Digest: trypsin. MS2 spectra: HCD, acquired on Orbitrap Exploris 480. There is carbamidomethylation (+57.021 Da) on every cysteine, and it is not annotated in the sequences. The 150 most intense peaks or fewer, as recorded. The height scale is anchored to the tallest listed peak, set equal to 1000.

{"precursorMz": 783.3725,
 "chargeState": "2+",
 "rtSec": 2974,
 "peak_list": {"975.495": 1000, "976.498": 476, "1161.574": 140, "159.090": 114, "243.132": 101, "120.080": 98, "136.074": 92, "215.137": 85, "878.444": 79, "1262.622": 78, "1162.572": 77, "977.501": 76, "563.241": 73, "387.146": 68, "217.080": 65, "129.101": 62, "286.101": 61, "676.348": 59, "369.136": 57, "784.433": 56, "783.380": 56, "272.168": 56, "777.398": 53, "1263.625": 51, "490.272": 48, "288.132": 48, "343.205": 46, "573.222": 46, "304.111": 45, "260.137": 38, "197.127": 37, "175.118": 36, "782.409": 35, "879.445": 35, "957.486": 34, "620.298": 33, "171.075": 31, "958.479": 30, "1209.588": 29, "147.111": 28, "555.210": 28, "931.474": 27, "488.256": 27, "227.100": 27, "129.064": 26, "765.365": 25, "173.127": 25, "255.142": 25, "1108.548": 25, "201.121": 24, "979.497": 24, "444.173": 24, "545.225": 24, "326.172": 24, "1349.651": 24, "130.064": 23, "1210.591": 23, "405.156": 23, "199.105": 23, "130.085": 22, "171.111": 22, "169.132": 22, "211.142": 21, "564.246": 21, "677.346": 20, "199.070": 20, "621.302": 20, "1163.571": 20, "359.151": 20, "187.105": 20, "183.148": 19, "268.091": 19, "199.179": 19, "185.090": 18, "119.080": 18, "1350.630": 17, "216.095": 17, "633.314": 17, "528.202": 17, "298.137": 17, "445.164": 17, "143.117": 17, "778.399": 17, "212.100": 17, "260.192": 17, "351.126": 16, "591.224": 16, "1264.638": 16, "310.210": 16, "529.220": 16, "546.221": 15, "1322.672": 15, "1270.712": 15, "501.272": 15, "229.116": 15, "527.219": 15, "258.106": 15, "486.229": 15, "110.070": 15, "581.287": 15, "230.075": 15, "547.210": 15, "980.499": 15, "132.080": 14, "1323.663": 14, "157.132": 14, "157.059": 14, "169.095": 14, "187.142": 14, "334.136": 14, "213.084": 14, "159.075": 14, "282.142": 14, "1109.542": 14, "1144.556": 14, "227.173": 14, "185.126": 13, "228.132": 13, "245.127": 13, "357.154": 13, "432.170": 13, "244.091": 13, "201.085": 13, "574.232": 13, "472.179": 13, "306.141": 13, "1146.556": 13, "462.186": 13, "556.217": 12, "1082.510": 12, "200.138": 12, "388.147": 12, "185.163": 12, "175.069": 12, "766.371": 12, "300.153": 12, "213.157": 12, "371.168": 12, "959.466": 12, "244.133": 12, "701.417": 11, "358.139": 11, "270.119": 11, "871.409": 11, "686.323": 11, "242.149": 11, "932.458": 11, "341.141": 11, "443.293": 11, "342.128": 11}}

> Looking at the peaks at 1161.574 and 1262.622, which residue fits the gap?
The observed gap, 101.048, agrees with the residue mass of threonine (T), 101.048.

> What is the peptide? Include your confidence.
  TN(deam)STWPTTWFAPR (confidence 0.98)

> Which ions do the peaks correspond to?
120.08: F immonium
159.09: W immonium
169.10: int(AP)
171.11: int(PT-CO)
175.12: y1
199.07: b2-H2O
199.11: int(PT)
217.08: b2
255.14: y2-NH3
260.14: int(TW-CO)
270.12: int(TW-H2O)
272.17: y2
282.14: int(PTT-H2O)
286.10: b3-H2O
288.13: int(TW)
300.15: int(PTT)
304.11: b3
343.21: y3
387.15: b4-H2O
388.15: b4-H2O iso1
405.16: b4
486.23: int(TWPT)
488.26: y8++
490.27: y4
573.22: b5-H2O
581.29: y9++
676.35: y5
677.35: y5 iso1
777.40: y6
778.40: y6 iso1
878.44: y7
879.45: y7 iso1
957.49: y8-H2O
975.50: y8
976.50: y8 iso1
977.50: y8 iso2
1144.56: y9-NH3
1161.57: y9
1162.57: y9 iso1
1163.57: y9 iso2
1262.62: y10
1263.63: y10 iso1
1264.64: y10 iso2
1349.65: y11

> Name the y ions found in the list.
y1, y2, y3, y4, y5, y6, y7, y8, y9, y10 and y11.

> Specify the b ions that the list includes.
b2, b3 and b4.